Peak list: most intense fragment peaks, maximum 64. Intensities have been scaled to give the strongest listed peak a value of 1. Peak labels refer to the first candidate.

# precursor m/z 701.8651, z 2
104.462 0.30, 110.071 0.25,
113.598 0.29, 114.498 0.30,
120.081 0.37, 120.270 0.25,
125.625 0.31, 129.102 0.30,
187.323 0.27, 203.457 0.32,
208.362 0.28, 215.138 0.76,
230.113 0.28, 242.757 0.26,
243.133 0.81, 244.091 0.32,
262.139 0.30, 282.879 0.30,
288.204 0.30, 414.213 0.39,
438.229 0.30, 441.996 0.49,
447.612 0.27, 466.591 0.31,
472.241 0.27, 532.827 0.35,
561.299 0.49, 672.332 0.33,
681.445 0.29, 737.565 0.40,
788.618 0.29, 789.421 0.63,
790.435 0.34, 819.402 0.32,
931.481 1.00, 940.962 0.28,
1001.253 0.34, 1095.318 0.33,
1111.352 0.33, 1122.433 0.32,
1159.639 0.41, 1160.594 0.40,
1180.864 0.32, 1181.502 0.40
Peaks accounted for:
y1-H2O 129.10
a2 215.14
b2 243.13
y2 262.14
b4 472.24
y4 561.30
y5-NH3 672.33
y7 931.48
y9 1160.59
ID: LETQLEQWLDK
Chance of being right: 90%
Modifications: none; Monoisotopic mass: 1401.7140 Da; Precursor mass error: +1.2 ppm; Matched intensity: 29%; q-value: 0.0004; Precursor neutral mass: 1401.716 Da

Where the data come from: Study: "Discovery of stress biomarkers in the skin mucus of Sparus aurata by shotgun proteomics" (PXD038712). Taxonomy: Sparus aurata. Sample conditions: material: skin mucus; treatment: hypoxia. The peptides result from digestion with trypsin. Mass spectrometer used: Q Exactive.